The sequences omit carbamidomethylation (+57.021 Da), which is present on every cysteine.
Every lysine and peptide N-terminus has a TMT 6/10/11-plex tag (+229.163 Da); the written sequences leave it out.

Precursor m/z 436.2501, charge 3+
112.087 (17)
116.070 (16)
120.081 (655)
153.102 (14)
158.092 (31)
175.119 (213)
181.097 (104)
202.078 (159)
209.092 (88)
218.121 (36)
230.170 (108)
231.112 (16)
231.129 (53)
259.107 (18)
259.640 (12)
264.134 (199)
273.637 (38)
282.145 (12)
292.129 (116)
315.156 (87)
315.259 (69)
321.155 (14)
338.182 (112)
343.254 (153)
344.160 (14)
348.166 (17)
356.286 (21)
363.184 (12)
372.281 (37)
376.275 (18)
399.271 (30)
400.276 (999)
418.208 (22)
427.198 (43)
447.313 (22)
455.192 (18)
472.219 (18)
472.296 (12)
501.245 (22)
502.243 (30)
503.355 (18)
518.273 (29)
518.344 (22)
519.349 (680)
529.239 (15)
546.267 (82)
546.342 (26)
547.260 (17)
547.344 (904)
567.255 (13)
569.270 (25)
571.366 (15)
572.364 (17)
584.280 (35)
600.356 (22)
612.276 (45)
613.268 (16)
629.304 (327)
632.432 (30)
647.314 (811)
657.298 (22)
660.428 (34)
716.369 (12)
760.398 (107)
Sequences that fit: {"LGFIET(-h2o)PYR": "strong, 90%"}
PTMs: dehydration on T6; Formula: C60[13C]4H96N13[15N]O15; Theoretical neutral mass: 1305.7284 Da; Precursor mass error: +0.0 ppm; Intensity explained: 81%; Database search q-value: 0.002
Identified fragments:
| m/z | ion |
|---|---|
| 112.087 | immonium R-17 |
| 120.081 | immonium F |
| 153.102 | T(-h2o)P-28 internal |
| 158.092 | y1-17 |
| 175.119 | y1 |
| 181.097 | T(-h2o)P internal |
| 218.121 | y3^2 |
| 230.170 | cleaved tag |
| 259.640 | y4^2 |
| 315.156 | y5-18^2 |
| 315.259 | a1 |
| 321.155 | y2-17 |
| 338.182 | y2 |
| 343.254 | b1 |
| 344.160 | T(-h2o)PY internal |
| 372.281 | a2 |
| 400.276 | b2 |
| 418.208 | y3-17 |
| 501.245 | y4-17 |
| 518.273 | y4 |
| 519.349 | a3 |
| 547.344 | b3 |
| 629.304 | y5-18 |
| 632.432 | a4 |
| 647.314 | y5 |
| 660.428 | b4 |
| 760.398 | y6 |

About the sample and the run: Source organism: Chryseobacterium sp. P567. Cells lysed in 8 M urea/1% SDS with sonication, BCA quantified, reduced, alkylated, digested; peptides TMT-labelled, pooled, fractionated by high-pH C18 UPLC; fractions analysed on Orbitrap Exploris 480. Recorded for this sample: strain: WX1; material: cells; time: 24 h; medium: doxycycline degradation medium. Proteolytic enzyme: trypsin. The fragmentation method was HCD, and the measurements were made on Orbitrap Exploris 480.